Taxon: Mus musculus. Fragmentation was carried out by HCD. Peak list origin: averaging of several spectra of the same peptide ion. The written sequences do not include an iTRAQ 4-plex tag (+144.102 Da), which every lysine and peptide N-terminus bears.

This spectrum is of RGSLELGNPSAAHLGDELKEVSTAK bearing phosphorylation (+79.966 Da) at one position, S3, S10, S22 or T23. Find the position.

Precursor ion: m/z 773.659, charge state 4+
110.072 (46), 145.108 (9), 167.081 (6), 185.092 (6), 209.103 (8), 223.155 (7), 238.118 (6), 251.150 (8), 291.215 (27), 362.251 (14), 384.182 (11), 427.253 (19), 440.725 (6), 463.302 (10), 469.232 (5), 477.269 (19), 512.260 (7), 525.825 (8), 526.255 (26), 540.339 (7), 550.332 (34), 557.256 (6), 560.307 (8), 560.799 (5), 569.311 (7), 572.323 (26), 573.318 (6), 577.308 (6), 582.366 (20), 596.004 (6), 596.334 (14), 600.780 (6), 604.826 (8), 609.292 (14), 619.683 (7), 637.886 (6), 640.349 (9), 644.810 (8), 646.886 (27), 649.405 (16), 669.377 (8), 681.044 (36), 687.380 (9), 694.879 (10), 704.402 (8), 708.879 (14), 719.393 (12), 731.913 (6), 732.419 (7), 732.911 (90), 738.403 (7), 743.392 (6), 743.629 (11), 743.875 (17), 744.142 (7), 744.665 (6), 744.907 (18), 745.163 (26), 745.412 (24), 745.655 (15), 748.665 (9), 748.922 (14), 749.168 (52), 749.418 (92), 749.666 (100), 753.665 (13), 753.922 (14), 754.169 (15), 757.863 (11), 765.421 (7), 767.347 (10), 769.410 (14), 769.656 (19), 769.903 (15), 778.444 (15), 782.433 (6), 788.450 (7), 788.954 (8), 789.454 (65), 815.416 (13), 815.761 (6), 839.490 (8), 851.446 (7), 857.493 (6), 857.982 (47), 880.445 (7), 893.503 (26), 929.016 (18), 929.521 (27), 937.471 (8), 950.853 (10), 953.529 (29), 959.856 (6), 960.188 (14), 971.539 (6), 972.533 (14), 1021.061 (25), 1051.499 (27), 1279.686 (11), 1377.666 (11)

Answer: S3 (RGS(ph)LELGNPSAAHLGDELKEVSTAK). A fit to b8(2+) at 526.255, y17(3+) at 681.044 and b8 at 1051.499 is obtained with S3 and not with S10. With the modification on S3 there is a fit to y11(2+) at 732.911, y12(2+) at 789.454 and y13(2+) at 857.982; with it on S22 there is not. Modification at S3 explains y11(2+) at 732.911, y12(2+) at 789.454 and y13(2+) at 857.982; modification at T23 does not.

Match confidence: 0.99
Peaks accounted for: 110.072 is Imm-H, 145.108 is cleaved tag, 167.081 is internal-PS-H2O, 185.092 is internal-PS, 209.103 is internal-AH, 223.155 is internal-HL-CO, 251.150 is internal-HL, 291.215 is y1, 362.251 is y2, 384.182 is b5(2+), 427.253 is b3-H3PO4, 440.725 is b6(2+), 463.302 is y3, 469.232 is b7(2+), 477.269 is b8-H3PO4(2+), 525.825 is y7(2+), 526.255 is b8(2+), 540.339 is b4-H3PO4, 550.332 is y4, 569.311 is b10-H3PO4(2+), 572.323 is y13(3+), 577.308 is internal-PSAAHL, 582.366 is y8(2+), 596.004 is y14(3+), 604.826 is b11-H3PO4(2+), 609.292 is b10-H2O(2+), 619.683 is y15(3+), 637.886 is y9-H2O(2+), 640.349 is b12-H3PO4(2+), 644.810 is b11-H2O(2+), 646.886 is y9(2+), 649.405 is y5, 669.377 is b5-H3PO4, 681.044 is y17(3+), 704.402 is y10(2+), 708.879 is b13-H3PO4(2+), 732.911 is y11(2+), 749.168 is prec-H3PO4(4+), 749.418 is prec-H3PO4(4+) 13C, 749.666 is prec-H3PO4(4+) 13C2, 757.863 is b13(2+), 765.421 is b14-H3PO4(2+), 769.410 is prec-NH3(4+), 769.656 is prec-NH3(4+) 13C, 769.903 is prec-NH3(4+) 13C2, 778.444 is y6, 789.454 is y12(2+), 839.490 is b7-H3PO4, 851.446 is b16-H3PO4(2+), 857.982 is y13(2+), 880.445 is b6, 893.503 is y14(2+), 929.016 is y15(2+), 929.521 is y15(2+) 13C, 937.471 is b7, 953.529 is b8-H3PO4, 972.533 is y16(2+), 1021.061 is y17(2+), 1051.499 is b8, 1279.686 is b12-H3PO4, 1377.666 is b12